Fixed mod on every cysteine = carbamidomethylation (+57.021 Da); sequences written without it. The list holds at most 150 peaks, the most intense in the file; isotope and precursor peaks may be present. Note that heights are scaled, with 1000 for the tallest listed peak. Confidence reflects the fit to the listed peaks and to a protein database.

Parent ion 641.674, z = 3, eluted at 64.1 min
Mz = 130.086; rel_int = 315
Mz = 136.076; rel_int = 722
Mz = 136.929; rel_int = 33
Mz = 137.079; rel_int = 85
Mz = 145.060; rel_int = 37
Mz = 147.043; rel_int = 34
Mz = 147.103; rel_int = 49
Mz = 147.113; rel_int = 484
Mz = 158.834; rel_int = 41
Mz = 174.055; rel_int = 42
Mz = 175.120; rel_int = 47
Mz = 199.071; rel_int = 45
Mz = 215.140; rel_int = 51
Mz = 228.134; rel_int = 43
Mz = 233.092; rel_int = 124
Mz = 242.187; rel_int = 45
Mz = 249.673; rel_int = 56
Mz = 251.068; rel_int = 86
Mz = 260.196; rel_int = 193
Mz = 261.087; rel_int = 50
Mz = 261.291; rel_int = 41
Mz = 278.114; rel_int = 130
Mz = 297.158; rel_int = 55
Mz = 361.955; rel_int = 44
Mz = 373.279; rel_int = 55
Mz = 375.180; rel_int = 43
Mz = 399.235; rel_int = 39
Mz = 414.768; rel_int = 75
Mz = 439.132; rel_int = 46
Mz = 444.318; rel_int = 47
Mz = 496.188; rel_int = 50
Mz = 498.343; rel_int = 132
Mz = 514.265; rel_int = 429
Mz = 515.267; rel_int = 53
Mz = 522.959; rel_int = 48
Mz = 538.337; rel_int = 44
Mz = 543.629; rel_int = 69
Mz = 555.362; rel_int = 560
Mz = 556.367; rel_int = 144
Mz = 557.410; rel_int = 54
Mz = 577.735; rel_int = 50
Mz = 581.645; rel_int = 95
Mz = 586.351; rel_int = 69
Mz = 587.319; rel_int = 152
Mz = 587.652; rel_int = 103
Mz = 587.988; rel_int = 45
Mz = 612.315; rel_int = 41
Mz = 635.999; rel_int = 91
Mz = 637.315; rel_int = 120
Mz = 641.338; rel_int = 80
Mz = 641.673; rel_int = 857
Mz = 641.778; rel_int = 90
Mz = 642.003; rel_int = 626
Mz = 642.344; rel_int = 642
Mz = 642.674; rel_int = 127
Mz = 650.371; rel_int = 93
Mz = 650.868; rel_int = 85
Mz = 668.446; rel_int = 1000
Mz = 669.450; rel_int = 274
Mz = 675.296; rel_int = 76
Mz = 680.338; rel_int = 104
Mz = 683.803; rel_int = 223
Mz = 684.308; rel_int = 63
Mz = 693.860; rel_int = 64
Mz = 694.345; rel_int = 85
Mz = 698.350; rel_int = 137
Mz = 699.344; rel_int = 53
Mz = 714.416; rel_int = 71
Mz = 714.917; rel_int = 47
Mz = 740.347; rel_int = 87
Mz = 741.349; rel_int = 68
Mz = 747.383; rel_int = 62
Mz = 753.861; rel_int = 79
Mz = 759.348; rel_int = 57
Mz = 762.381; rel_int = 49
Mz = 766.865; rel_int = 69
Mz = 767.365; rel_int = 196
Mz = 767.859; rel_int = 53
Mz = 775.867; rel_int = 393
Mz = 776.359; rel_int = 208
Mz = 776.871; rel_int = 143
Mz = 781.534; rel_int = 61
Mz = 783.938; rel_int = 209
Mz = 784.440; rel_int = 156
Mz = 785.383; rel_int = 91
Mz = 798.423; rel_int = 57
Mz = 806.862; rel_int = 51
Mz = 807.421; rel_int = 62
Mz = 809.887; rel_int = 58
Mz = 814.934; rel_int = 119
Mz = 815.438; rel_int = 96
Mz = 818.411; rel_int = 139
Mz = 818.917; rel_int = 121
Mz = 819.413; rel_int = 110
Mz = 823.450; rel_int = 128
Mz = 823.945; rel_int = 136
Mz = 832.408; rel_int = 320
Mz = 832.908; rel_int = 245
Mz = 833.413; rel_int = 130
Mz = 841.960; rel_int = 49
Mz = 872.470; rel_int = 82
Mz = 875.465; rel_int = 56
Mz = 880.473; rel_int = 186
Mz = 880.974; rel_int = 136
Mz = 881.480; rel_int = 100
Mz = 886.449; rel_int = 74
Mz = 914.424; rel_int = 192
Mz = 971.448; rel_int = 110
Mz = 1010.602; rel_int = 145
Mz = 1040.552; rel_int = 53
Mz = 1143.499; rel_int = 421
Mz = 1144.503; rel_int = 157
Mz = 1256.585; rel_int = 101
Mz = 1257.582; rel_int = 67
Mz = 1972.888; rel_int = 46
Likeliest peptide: YNW(+31.99)KENLDRDIALLK, strong, 90%
Modified residues: dioxidation on W3; Cleavages seen: 10 of 14; Protein: Prothrombin (F2, P00735); Species: Bos taurus; Measured neutral mass: 1922.000 Da
Peaks accounted for:
m/z 130.086: y(1)-NH3
m/z 136.076: immonium Y
m/z 137.079: immonium Y 13C
m/z 147.113: y(1)
m/z 242.187: y(2)-H2O
m/z 260.196: y(2)
m/z 261.087: b(2)-NH3
m/z 278.114: b(2)
m/z 373.279: y(3)
m/z 414.768: y(7)^2
m/z 444.318: y(4)
m/z 496.188: b(3)
m/z 587.319: y(14)^3
m/z 587.652: y(14)^3 13C
m/z 587.988: y(14)^3 13C2
m/z 635.999: p-NH3^3
m/z 641.673: p^3
m/z 642.003: p^3 13C
m/z 650.371: y(11)^2
m/z 650.868: y(11)^2 13C
m/z 675.296: b(10)-NH3^2
m/z 683.803: b(10)^2
m/z 684.308: b(10)^2 13C
m/z 714.416: y(12)^2
m/z 714.917: y(12)^2 13C
m/z 740.347: b(11)^2
m/z 766.865: b(12)-H2O^2
m/z 775.867: b(12)^2
m/z 814.934: y(13)-NH3^2
m/z 815.438: y(13)-NH3^2 13C
m/z 823.450: y(13)^2
m/z 823.945: y(13)^2 13C
m/z 832.408: b(13)^2
m/z 832.908: b(13)^2 13C
m/z 833.413: b(13)^2 13C2
m/z 880.473: y(14)^2
m/z 880.974: y(14)^2 13C
m/z 881.480: y(14)^2 13C2

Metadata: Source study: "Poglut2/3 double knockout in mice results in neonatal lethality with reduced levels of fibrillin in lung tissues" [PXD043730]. The sample material stems from Mus musculus. The digest was prepared with trypsin. Instrument used: Q Exactive. Fragmentation used: HCD.